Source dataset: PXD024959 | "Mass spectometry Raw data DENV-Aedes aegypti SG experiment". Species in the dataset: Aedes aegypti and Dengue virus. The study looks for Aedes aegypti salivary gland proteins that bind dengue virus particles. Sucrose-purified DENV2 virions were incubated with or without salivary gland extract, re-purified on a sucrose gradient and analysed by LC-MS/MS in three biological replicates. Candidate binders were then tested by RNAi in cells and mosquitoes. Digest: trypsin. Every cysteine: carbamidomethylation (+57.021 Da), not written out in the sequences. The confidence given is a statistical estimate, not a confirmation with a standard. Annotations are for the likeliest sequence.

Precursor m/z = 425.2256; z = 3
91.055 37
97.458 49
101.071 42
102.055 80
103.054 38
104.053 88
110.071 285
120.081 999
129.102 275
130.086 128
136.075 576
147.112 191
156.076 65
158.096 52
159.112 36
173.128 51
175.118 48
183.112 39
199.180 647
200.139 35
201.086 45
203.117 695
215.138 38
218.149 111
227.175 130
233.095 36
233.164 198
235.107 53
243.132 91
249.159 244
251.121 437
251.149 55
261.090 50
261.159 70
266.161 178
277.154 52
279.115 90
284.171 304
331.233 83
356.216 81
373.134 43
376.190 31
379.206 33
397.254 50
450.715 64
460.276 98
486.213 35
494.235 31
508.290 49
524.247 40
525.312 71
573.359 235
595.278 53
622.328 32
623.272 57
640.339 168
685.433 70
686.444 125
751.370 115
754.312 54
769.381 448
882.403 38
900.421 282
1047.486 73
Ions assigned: 147.11 y1, 284.17 y2, 397.25 y3, 525.31 y4, 640.34 y5, 769.38 y6, 900.42 y7, 450.72 y7++, 1047.49 y8, 524.25 y8++, 227.18 b2, 129.10 y1-H2O, 130.09 y1-NH3, 266.16 y2-H2O, 508.29 y4-NH3, 622.33 y5-H2O, 751.37 y6-H2O, 376.19 y6-H2O++, 882.40 y7-H2O, 199.18 a2, 233.10 int ME-CO, 233.16 int IF-CO, 251.12 int FM-CO, 251.15 int LH, 261.09 int ME, 261.16 int IF, 279.12 int FM, 373.13 int EDQ, 379.21 int QLH, 494.24 int DQLH, 101.07 imm Q, 102.06 imm E, 104.05 imm M, 110.07 imm H, 120.08 imm F
Proposed peptide: IIFMEDQLHK
Certainty: 99%
Formula: C58H92N14O16S; Calculated mass: 1272.6536 Da; Intensity explained: 64%; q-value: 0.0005; Neutral mass: 1272.655 Da; Residues whose order the peaks leave open: none